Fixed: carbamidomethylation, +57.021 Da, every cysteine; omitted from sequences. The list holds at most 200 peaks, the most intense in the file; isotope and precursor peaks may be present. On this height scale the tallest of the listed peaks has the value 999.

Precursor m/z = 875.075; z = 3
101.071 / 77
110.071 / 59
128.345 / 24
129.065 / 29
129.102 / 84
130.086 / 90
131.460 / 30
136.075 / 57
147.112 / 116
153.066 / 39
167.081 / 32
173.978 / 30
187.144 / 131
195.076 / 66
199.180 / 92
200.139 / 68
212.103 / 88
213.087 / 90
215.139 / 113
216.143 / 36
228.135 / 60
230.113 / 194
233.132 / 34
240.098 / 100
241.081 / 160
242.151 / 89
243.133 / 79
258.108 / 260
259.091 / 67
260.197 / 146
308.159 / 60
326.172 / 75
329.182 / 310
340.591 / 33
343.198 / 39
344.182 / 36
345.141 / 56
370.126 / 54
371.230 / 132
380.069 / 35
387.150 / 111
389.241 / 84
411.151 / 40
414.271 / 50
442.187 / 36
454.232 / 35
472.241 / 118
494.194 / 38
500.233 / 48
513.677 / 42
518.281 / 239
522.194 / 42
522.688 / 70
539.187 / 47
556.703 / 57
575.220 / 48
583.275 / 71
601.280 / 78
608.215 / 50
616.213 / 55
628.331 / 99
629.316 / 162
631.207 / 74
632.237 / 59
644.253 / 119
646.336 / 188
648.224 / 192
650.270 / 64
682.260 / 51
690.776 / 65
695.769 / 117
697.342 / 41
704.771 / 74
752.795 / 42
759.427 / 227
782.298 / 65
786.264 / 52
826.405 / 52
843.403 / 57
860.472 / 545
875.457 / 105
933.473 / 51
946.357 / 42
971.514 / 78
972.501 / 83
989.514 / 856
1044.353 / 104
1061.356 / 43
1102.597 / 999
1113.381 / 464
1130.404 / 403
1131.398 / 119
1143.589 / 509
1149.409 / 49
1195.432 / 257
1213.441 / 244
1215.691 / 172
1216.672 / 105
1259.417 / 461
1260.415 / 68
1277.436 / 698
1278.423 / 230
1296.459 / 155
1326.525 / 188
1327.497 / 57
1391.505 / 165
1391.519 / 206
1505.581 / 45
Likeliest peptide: QESTTDHM(+15.99)DSM(+15.99)LLLETLQEELK, confident
Formula: C108H179N27O44S2; Theoretical neutral mass: 2622.2041 Da; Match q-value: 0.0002
Annotated peaks: 101.071 a_1; 110.071 imm(H); 129.102 y_1-H2O; 130.086 y_1-NH3; 147.112 y_1; 187.144 internal TL-CO; 215.139 internal TL; 216.143 internal TL isotope; 230.113 a_2; 240.098 b_2-H2O; 241.081 b_2-NH3; 242.151 internal LQ; 243.133 internal LE; 258.108 b_2; 259.091 internal EE; 260.197 y_2; 326.172 internal LET-H2O; 343.198 internal TLQ; 344.182 internal LET; 345.141 b_3; 371.230 y_3-H2O; 387.150 internal QEE; 389.241 y_3; 472.241 internal ETLQ; 500.233 internal LQEE; 518.281 y_4; 522.194 b_9-H2O^2+; 628.331 y_5-H2O; 629.316 y_5-NH3; 644.253 b_6-H2O; 646.336 y_5; 648.224 b_11^2+; 695.769 b_12-H2O^2+; 704.771 b_12^2+; 752.795 b_13-NH3^2+; 759.427 y_6; 782.298 b_7-NH3; 860.472 y_7; 946.357 b_8; 989.514 y_8; 1044.353 b_9-NH3; 1102.597 y_9; 1130.404 b_10-H2O; 1131.398 b_10-H2O isotope; 1215.691 y_10; 1277.436 b_11-H2O; 1278.423 b_11-NH3; 1391.505 b_12-NH3

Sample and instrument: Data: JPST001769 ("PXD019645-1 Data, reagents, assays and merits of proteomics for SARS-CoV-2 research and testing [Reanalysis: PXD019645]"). enzyme=trypsin. The instrument used was Orbitrap Fusion Lumos.